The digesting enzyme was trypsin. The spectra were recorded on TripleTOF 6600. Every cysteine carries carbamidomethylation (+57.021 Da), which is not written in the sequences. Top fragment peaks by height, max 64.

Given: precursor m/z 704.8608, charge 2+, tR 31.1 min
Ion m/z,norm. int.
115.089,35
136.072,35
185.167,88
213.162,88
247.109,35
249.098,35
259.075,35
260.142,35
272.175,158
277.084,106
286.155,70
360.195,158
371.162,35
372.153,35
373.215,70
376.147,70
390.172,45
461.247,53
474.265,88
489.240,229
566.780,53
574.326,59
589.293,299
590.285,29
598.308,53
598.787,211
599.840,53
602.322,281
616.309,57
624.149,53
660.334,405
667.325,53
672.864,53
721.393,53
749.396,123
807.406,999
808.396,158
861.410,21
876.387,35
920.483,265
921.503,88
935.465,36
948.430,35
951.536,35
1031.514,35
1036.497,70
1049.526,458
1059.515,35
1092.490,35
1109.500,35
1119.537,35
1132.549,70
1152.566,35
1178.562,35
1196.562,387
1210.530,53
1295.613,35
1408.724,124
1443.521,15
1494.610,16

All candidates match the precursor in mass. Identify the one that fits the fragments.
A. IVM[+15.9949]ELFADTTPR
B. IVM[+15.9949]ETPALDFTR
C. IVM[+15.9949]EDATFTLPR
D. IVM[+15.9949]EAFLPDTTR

Option A.

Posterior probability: 99%
Ion assignments: {"y7+": 807.406, "y9+": 1049.526, "y6+": 660.334, "y10+": 1196.562, "y5+": 589.293, "b5+": 602.322, "y8+": 920.483, "b4+": 489.240, "y10++": 598.787, "y2+": 272.175, "b3+": 360.195, "b6+": 749.396, "int(M[+15.9949]E)": 277.084, "a2+": 185.167, "b2+": 213.162, "y4+": 474.265, "y3+": 373.215, "b9+": 1036.497, "a5+": 574.326, "a4+": 461.247, "precursor-CH4SO++": 672.864, "a6+": 721.393, "int(M[+15.9949]EL)": 390.172, "b8+": 935.465, "int(VM[+15.9949])": 247.109, "int(M[+15.9949]E-H2O)": 259.075, "y9-H2O+": 1031.514, "b10-H2O+": 1119.537, "y10-H2O+": 1178.562, "y11+": 1295.613}